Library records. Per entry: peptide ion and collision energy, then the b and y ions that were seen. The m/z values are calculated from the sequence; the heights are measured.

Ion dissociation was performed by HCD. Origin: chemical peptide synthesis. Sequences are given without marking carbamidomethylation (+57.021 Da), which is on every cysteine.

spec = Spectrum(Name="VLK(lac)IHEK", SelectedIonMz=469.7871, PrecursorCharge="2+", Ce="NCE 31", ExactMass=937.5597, mass=np.array([147.113,213.160,276.155,363.711,413.214,413.276,420.253,526.298,526.360,663.419,726.414,792.461,839.499]), rel_int=np.array([16,22,14,13,41,14,54,31,1,3,100,2,41]), assignment=["y1","b2","y2","y5^2+","y3","b3","y6^2+","y4","b4","b5","y5","b6","y6"])

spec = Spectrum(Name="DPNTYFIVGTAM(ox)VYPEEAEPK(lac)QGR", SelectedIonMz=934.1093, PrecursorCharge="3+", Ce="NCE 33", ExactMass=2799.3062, mass=np.array([175.119,213.087,232.140,327.130,329.188,360.199,428.178,429.227,591.241,606.796,657.368,688.328,738.309,786.410,851.393,857.448,950.462,986.490,1007.483,1108.531,1115.533,1179.568,1212.585,1326.604,1375.649,1474.717]), rel_int=np.array([10,2,4,5,5,5,7,8,6,11,43,3,8,9,14,15,12,13,4,5,11,5,100,2,16,6]), assignment=["y1","b2","y2","b3","y5^2+","y3","b4","y7^2+","b5","y10^2+","y5","y11^2+","b6","y6","b7","y7","b8","y8","b9","b10","y9","b11","y10","b12","y11","y12"])

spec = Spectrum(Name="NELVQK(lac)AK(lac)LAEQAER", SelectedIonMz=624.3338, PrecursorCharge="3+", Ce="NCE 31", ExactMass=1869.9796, mass=np.array([175.119,244.093,252.132,304.162,316.654,352.172,357.177,375.199,392.714,408.714,456.245,503.257,508.772,528.290,584.304,584.832,632.300,644.349,703.337,708.378,784.420,816.421,855.457,1016.537,1055.573,1087.574,1168.657,1287.690,1415.749]), rel_int=np.array([28,47,1,9,1,2,45,21,2,4,21,32,3,7,7,2,54,4,100,2,17,69,21,20,6,17,1,6,1]), assignment=["y1","b2","y4^2+","y2","y5^2+","y6^2+","b3","y3","b6^2+","y7^2+","b4","y4","y8^2+","b8^2+","b5","b9^2+","y5","y10^2+","y6","y11^2+","b6","y7","b7","y8","b8","y9","b9","y10","y11"])

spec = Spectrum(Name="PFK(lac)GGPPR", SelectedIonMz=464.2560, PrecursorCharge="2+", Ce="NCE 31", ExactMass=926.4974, mass=np.array([175.119,245.128,280.147,342.195,369.224,377.200,415.730,426.246,445.245,483.267,502.266,656.340,683.383,753.393,830.452]), rel_int=np.array([87,26,4,10,26,3,19,15,26,100,14,7,81,5,48]), assignment=["y1","b2","b5^2+","y6^2+","y3","b7^2+","y7^2+","y4","b3","y5","b4","b6","y6","b7","y7"])

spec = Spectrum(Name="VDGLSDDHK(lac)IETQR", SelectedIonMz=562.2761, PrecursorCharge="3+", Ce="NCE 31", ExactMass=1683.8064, mass=np.array([175.119,215.103,272.124,385.208,404.225,492.267,520.238,549.781,607.294,646.352,650.810,707.352,735.863,793.376,846.468,983.527,1213.581,1300.613]), rel_int=np.array([84,43,26,5,21,15,7,16,7,31,82,16,100,94,19,7,1,1]), assignment=["y1","b2","b3","b4","y3","y7^2+","b9^2+","y8^2+","y9^2+","y5","y10^2+","y11^2+","y12^2+","y13^2+","y6","y7","y9","y10"])

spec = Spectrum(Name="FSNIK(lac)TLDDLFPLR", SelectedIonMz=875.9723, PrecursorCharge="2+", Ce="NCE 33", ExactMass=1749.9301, mass=np.array([175.119,235.108,288.203,349.151,385.256,462.235,532.324,645.359,645.408,662.351,760.435,763.398,875.462,876.483,988.546,1089.594,1219.620,1289.710,1402.794,1516.837]), rel_int=np.array([20,10,3,38,57,12,21,1,40,5,31,1,30,18,36,100,1,89,14,4]), assignment=["y1","b2","y2","b3","y3","b4","y4","y10^2+","y5","b5","y6","b6","y7","b7","y8","y9","b10","y10","y11","y12"])

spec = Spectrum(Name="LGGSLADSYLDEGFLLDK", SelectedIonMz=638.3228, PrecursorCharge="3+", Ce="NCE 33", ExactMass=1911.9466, mass=np.array([147.113,171.113,228.134,262.140,315.166,375.224,428.250,488.308,499.287,614.314,635.376,692.398,701.346,821.440,864.410,936.467,1049.551,1212.615]), rel_int=np.array([27,16,16,36,15,37,10,24,12,9,15,54,12,35,11,100,26,8]), assignment=["y1","b2","b3","y2","b4","y3","b5","y4","b6","b7","y5","y6","b8","y7","b9","y8","y9","y10"])

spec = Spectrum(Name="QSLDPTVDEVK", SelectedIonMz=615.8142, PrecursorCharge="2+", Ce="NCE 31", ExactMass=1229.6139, mass=np.array([147.113,216.098,246.181,329.182,375.224,394.213,444.209,490.251,508.269,541.262,589.319,642.309,690.367,741.378,787.420,856.405,902.447,1015.531,1102.563]), rel_int=np.array([67,21,25,9,11,22,10,19,1,2,11,1,9,2,100,1,26,8,6]), assignment=["y1","b2","y2","b3","y3","y7^2+","b4","y4","y9^2+","b5","y5","b6","y6","b7","y7","b8","y8","y9","y10"])

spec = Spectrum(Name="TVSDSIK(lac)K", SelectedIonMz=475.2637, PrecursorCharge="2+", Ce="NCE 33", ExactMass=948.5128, mass=np.array([147.113,201.123,288.155,347.229,403.182,460.313,490.214,547.345,603.298,662.372,749.404,803.415,848.472]), rel_int=np.array([5,27,3,50,7,7,2,21,5,9,100,1,3]), assignment=["y1","b2","b3","y2","b4","y3","b5","y4","b6","y5","y6","b7","y7"])

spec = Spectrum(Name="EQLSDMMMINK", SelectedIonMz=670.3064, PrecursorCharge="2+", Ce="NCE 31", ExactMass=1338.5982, mass=np.array([147.113,258.108,261.156,371.193,374.240,458.225,485.214,505.280,573.251,636.321,704.292,767.361,835.332,882.388,969.420,1079.457,1082.504,1210.563]), rel_int=np.array([100,86,82,14,46,2,9,33,1,26,1,29,1,39,77,1,45,2]), assignment=["y1","b2","y2","b3","y3","b4","y8^2+","y4","b5","y5","b6","y6","b7","y7","y8","b9","y9","y10"])

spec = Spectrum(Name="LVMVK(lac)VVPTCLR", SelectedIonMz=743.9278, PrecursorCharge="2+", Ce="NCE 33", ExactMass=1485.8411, mass=np.array([175.119,213.160,288.203,344.200,443.269,643.385,742.453]), rel_int=np.array([19,100,9,60,16,22,10]), assignment=["y1","b2","y2","b3","b4","b5","b6"])